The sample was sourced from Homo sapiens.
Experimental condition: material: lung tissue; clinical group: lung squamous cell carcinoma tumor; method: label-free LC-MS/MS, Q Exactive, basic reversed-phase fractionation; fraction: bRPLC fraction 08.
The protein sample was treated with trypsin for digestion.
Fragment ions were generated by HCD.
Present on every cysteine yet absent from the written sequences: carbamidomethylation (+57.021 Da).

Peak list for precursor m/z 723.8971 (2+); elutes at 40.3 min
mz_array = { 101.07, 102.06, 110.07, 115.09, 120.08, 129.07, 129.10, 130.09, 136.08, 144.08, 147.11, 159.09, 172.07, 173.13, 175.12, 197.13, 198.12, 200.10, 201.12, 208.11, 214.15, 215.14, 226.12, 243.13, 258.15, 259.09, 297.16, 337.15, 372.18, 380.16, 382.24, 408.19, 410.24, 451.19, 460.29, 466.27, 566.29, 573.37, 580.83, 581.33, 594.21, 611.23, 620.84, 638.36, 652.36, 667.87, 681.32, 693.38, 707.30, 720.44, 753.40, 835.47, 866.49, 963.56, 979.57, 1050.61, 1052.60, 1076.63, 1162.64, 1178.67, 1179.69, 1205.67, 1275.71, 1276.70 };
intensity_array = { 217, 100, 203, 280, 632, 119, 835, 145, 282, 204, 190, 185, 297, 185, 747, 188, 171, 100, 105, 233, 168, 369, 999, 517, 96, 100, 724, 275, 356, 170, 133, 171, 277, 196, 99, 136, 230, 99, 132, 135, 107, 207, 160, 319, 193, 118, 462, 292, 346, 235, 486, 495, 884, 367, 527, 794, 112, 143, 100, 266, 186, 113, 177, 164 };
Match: (carb)-QPQAIITWYKR
ID confidence: 99%
Mods: carbamylation on the N-terminus | Calculated mass: 1445.7779 Da | Error: +1.2 ppm | Intensity explained: 41% | Backbone bonds with an ion: 9 of 10 | Protein: Basement membrane-specific heparan sulfate proteoglycan core protein (HSPG2, P98160) | Position in protein: 2656-2666 | Measured neutral mass: 1445.780 Da | Residues the ladder does not order: Y9-K10
Peak assignments: 175.12: y1 | 466.27: y3 | 652.36: y4 | 753.40: y5 | 866.49: y6 | 979.57: y7 | 1050.61: y8 | 1178.67: y9 | 1275.71: y10 | 638.36: y10(2+) | 172.07: b1 | 580.83: y9-18(2+) | 581.33: y9-17(2+) | 380.16: b3-17 | 451.19: b4-17 | 144.08: a1 | 297.16: int PQA | 410.24: int PQAI | 101.07: imm. Q | 136.08: imm. Y | 159.09: imm. W